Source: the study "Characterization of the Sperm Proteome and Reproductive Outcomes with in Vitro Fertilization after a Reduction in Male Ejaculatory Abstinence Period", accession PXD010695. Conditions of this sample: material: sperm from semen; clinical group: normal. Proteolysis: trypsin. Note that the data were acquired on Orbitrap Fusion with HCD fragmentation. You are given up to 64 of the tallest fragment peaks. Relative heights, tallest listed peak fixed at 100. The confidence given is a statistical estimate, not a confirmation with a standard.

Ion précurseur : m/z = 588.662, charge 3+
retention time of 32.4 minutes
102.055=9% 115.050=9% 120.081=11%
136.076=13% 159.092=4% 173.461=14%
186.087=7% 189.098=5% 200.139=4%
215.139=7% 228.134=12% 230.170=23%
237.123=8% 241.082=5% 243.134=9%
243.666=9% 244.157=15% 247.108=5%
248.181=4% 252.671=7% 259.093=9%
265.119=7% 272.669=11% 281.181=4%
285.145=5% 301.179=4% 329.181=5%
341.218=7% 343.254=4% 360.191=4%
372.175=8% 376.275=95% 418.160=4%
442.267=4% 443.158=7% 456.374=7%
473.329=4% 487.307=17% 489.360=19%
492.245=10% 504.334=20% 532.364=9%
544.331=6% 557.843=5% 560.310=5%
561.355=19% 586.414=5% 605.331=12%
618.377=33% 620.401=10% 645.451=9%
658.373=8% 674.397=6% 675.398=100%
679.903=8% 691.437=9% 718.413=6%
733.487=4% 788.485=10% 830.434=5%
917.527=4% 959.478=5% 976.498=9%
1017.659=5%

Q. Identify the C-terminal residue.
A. Lysine, i.e. K.

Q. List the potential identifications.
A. YTLNILEEIGGGQK[+229.1629] (0.99)

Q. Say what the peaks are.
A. 102.055 imm. E; 115.050 int(GG); 136.076 imm. Y; 186.087 int(GQ); 200.139 int(LN-CO); 215.139 int(TL); 228.134 int(LN); 230.170 whole tag; 237.123 a2; 241.082 int(EE-H2O); 243.134 int(LE); 244.157 y2-NH3++; 247.108 b2-H2O; 252.671 y2++; 259.093 int(EE); 265.119 b2; 272.669 y3-NH3++; 281.181 y3++; 301.179 y4-NH3++; 329.181 int(TLN); 341.218 int(LNI); 360.191 b3-H2O; 372.175 int(LEE); 376.275 y1; 442.267 int(TLNI); 487.307 y2-NH3; 492.245 b4; 504.334 y2; 544.331 y3-NH3; 561.355 y3; 605.331 b5; 618.377 y4; 658.373 y5-NH3; 675.398 y5; 718.413 b6; 788.485 y6; 830.434 b7-NH3; 917.527 y7; 959.478 b8-NH3; 976.498 b8

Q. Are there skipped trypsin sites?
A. None were missed.

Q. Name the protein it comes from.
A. Plastin-2 (LCP1, P13796), residues 502 to 515.

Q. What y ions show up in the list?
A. y1, y2, y3, y4, y5, y6 and y7.

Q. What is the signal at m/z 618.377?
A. At m/z 618.377 the ion is y4, which denotes the last 4 residues (GGQK), charge 1+.